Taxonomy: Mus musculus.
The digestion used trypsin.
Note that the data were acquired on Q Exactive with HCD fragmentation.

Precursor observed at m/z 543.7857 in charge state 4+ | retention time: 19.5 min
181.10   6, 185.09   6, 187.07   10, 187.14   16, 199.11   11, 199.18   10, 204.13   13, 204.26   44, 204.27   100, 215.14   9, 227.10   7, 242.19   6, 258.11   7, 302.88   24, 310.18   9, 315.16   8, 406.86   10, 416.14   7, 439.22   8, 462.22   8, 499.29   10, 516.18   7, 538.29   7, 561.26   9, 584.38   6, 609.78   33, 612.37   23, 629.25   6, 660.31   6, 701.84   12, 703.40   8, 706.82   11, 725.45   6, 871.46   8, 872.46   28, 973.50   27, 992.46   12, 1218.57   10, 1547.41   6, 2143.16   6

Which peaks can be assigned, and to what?
* 204.13 = y2+
* 462.22 = y4+
* 703.40 = y6+
* 992.46 = y8+
* 561.26 = y9++
* 1218.57 = y10+
* 609.78 = y10++
* 406.86 = y10+++
* 660.31 = y11++
* 242.19 = b2+
* 499.29 = b5+
* 612.37 = b6+
* 725.45 = b7+
* 315.16 = y3-H2O+
* 584.38 = a6+
* 258.11 = internal-GEA
* 516.18 = internal-PEC(+57.02)E
* 629.25 = internal-PEC(+57.02)EI

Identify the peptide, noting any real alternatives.
1) LKGEALLQTPEC(+57.02)EIKEEGK | 0.99

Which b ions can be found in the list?
b2, b5, b6 and b7.

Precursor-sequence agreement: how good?
The calculated m/z equals 543.7859; accordingly, the error equals -0.3 ppm.